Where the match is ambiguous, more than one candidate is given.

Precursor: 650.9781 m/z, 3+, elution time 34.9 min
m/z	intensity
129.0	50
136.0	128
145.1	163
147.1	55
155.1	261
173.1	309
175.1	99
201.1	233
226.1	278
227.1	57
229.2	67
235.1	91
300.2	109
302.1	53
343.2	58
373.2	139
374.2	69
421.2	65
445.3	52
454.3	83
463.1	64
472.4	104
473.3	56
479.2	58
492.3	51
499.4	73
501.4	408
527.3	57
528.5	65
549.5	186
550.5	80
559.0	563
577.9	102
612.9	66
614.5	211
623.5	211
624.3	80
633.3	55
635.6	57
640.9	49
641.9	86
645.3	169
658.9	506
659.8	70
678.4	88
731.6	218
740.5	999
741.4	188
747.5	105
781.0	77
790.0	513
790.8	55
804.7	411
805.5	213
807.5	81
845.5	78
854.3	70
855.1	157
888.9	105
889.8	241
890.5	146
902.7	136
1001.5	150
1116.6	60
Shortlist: {"ATAEVYAEN[Deamidated]GHEEKFVR": "99%"}
Modified residues: deamidation on N9
Molecular formula: C85H127N23O30
Matched intensity: 66%
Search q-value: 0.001
Protein: Catalase-peroxidase (katG, A0ABU5LLH5)
Position in protein: 697-713
Precursor neutral mass: 1949.912 Da
Peak assignments: {"imm Y": 136.0, "a2": 145.1, "b2-18": 155.1, "b2": 173.1, "y1": 175.1, "b3-18": 226.1, "b4": 373.2, "y3": 421.2, "b5-18": 454.3, "y8-18^2+": 492.3, "y8^2+": 501.4, "y4": 549.5, "y4 iso1": 550.5, "y9^2+": 559.0, "y10-18^2+": 614.5, "y10^2+": 623.5, "prec-18^3+": 645.3, "y11^2+": 658.9, "y5": 678.4, "y12-18^2+": 731.6, "y12^2+": 740.5, "y13-18^2+": 781.0, "y13^2+": 790.0, "y6": 807.5, "y14-18^2+": 845.5, "y14^2+": 854.3, "b16^2+": 888.9, "y15^2+": 889.8, "y8": 1001.5, "y9": 1116.6}

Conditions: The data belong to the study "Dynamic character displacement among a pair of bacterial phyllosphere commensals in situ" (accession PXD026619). The study's record names Rhizobium sp. Leaf68 and Sphingomonas sp. Leaf257. Protease for the digest: trypsin. Acquired on Orbitrap Fusion with HCD. Fragment m/z values are accurate only to about 0.5.